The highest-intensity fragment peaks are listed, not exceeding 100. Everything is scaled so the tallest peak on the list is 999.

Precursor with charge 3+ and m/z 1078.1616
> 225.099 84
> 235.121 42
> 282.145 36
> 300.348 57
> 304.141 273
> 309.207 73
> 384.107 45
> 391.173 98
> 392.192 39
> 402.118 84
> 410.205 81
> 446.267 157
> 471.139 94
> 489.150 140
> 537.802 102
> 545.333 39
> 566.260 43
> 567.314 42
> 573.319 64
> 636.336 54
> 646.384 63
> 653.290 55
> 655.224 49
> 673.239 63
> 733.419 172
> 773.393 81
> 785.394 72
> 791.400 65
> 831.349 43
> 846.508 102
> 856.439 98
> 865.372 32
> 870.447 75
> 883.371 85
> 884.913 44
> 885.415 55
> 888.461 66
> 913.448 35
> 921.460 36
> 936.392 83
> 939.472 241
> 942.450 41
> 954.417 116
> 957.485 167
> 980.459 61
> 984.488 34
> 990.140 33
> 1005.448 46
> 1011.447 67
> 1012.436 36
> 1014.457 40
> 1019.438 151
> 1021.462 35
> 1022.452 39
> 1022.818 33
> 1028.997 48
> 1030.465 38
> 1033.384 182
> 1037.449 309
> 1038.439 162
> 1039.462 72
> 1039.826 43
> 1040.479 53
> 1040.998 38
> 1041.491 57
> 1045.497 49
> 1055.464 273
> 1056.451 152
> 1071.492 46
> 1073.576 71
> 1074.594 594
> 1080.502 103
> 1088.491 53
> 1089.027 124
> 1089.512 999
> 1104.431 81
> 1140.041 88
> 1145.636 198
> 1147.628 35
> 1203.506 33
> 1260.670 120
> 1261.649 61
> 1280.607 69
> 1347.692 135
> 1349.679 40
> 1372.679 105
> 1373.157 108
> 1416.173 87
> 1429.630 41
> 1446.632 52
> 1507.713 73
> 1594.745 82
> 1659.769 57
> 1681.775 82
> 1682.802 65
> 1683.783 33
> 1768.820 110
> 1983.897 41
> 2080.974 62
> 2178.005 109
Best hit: S(ph)PHSPSPIATPPSQSSSC(cam)SDAPMLSTVHSAK(+4)
Est. probability: 98%
Lower-ranked matches: none found
PTMs: phosphorylation on S1, carbamidomethylation on C18 and a SILAC label on K31
Mass error: +3.5 ppm
Explained intensity: 68%
Bonds covered: 23 of 30
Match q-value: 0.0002
Source protein: Bcl-2-associated transcription factor 1 (BCLAF1, Q9NYF8)
Stretches of unproven order: S1-P2, P5-S6, P7-I8, S13-Q14, P22-M23, S29-K31
Peak annotations:
- 1089.51: y21++
- 1074.59: y10
- 1037.45: b10-H2O
- 1055.46: b10
- 304.14: b3-H3PO4
- 1145.64: y11
- 733.42: y7
- 957.49: b10-H3PO4
- 446.27: y4
- 489.15: b4
- 1347.69: y13
- 1260.67: y12
- 954.42: b9
- 1768.82: y17
- 2178.01: y21
- 1372.68: y27++
- 1080.50: y21-H2O++
- 537.80: y10++
- 846.51: y8
- 856.44: b9-H3PO4
- 391.17: b4-H3PO4
- 471.14: b4-H2O
- 1140.04: y22++
- 1416.17: y28++
- 883.37: b8
- 225.10: int. HS
- 402.12: b3
- 936.39: b9-H2O
- 1594.75: y15
- 1681.78: y16
- 410.21: int. PPSQ
- 1507.71: y14
- 309.21: y3
- 785.39: b8-H3PO4
- 1280.61: y25++
- 573.32: y11++
- 646.38: y6
- 673.24: b6
- 2080.97: y20
- 1041.49: y20++ M+1
- 885.42: y17++ M+1
- 1446.63: b14-H2O
- 655.22: b6-H2O
- 1045.50: parent-H3PO4+++
- 384.11: b3-H2O
- 884.91: y17++
- 567.31: int. PSPIAT
- 235.12: int. PH
- 1983.90: y19
- 545.33: y5
- 1041.00: y20++
- 282.15: int. PSP
- 990.14: y29+++
- 865.37: b8-H2O

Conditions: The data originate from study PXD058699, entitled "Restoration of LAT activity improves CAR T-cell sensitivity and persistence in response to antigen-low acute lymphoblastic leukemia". Species of origin: Homo sapiens. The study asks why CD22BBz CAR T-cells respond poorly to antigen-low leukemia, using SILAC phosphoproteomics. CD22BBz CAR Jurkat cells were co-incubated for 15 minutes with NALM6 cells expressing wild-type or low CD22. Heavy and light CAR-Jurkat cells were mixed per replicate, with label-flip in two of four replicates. The protease here was trypsin. How were the spectra acquired? On Q Exactive HF-X, using HCD.